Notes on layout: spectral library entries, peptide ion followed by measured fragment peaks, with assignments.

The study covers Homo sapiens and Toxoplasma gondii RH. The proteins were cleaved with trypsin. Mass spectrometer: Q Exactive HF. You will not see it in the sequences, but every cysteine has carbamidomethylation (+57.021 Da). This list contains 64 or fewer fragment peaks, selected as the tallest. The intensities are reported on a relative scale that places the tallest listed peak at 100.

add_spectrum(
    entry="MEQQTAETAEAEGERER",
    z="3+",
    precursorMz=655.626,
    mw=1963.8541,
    peakList=[(129.103, 7), (175.119, 8, "y1"), (233.096, 7, "a2"), (240.098, 5), (261.093, 6, "b2"), (359.674, 4), (381.199, 4), (389.147, 4, "b3"), (423.706, 9, "y7 2+"), (454.866, 7), (460.263, 4, "y3"), (488.221, 7, "y8 2+"), (523.749, 8, "y9 2+"), (543.794, 4), (550.230, 6), (550.478, 5), (553.260, 5), (562.929, 6), (563.265, 7), (574.274, 34, "y10 2+"), (594.763, 4), (597.263, 4), (601.792, 51), (629.300, 11, "y5-NH3"), (638.790, 38, "y11 2+"), (645.292, 16), (662.325, 8), (665.826, 4), (671.330, 4), (674.311, 61, "y12 2+"), (676.275, 4), (681.945, 6), (682.259, 6), (701.353, 7), (716.341, 10), (724.835, 100, "y13 2+"), (729.281, 4), (734.318, 10), (757.349, 6, "y6-H2O"), (758.351, 13, "y6-NH3"), (771.355, 11), (775.353, 14), (779.855, 49, "y14-H2O 2+"), (788.864, 52, "y14 2+"), (814.377, 5), (823.383, 8), (829.378, 14, "y7-NH3"), (835.373, 23), (844.383, 77, "y15-NH3 2+"), (846.419, 6, "y7"), (852.897, 69, "y15 2+"), (879.414, 8), (887.916, 9), (891.396, 6), (899.900, 8), (904.391, 7), (908.408, 19, "y16-H2O 2+"), (913.400, 8), (917.408, 30, "y16 2+"), (937.448, 13), (958.422, 14, "y8-NH3"), (976.446, 10), (1028.467, 20, "y9-H2O"), (1130.498, 16, "y10-NH3")]
)
Confidence: confident, 99%

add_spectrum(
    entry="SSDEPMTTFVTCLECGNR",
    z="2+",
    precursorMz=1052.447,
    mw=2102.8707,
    peakList=[(129.103, 1), (175.119, 2, "y1"), (200.104, 1), (226.120, 1), (229.101, 2, "PM internal"), (245.077, 2, "DE internal"), (272.087, 2, "b3-H2O"), (283.141, 1), (290.098, 2, "b3"), (312.138, 2, "PMT-H2O internal"), (327.167, 1), (330.148, 3, "PMT internal"), (342.131, 2, "DEP internal"), (394.699, 1), (401.132, 1, "b4-H2O"), (413.183, 2), (419.140, 2, "b4"), (431.199, 2), (506.211, 10, "y4"), (528.314, 3), (539.333, 3), (560.258, 2), (572.294, 2), (578.266, 3, "PMTTF internal"), (586.298, 2), (622.312, 2), (635.258, 7, "y5"), (665.288, 2), (728.396, 6), (748.339, 9, "y6"), (802.419, 3), (834.390, 5), (840.410, 4), (843.369, 5, "y14 2+"), (903.456, 4), (908.374, 22, "y7"), (953.590, 8), (970.525, 8), (977.435, 4), (1009.419, 100, "y8"), (1015.433, 5), (1034.489, 5), (1046.486, 6), (1063.518, 5), (1108.495, 71, "y9"), (1119.552, 9), (1255.555, 93, "y10"), (1273.530, 6), (1356.603, 82, "y11"), (1414.742, 26), (1457.665, 76, "y12"), (1685.738, 88, "y14")]
)
Confidence: confident, 99%

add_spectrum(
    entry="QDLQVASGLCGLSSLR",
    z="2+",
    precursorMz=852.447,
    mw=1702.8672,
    peakList=[(175.119, 2, "y1"), (226.083, 1, "b2-H2O"), (242.150, 1, "LQ internal"), (244.094, 3, "b2"), (294.155, 1), (312.157, 1), (339.168, 2, "b3-H2O"), (340.150, 3, "b3-NH3"), (357.177, 6, "b3"), (462.266, 2, "y4"), (467.223, 5, "b4-H2O"), (468.205, 3, "b4-NH3"), (485.237, 3, "b4"), (509.255, 2), (567.283, 3, "b5-NH3"), (584.306, 1, "b5"), (632.370, 3, "y6"), (634.292, 1), (652.308, 1), (717.405, 2), (737.368, 1), (746.420, 2), (762.039, 2), (790.413, 2), (792.404, 14, "y7"), (819.922, 6), (835.426, 2), (839.434, 2), (843.434, 6, "precursor-H2O 2+"), (846.449, 1), (854.484, 5), (906.457, 8), (919.455, 2), (945.515, 7), (962.508, 21, "y9"), (1002.448, 2), (1006.499, 3), (1018.504, 5), (1031.520, 6, "y10-H2O"), (1034.512, 9), (1049.541, 49, "y10"), (1053.516, 7), (1060.540, 3), (1086.535, 2), (1102.567, 3, "y11-H2O"), (1120.581, 100, "y11"), (1147.577, 12), (1219.652, 58, "y12"), (1347.702, 34, "y13"), (1418.736, 35), (1501.758, 11)]
)
Confidence: confident, 99%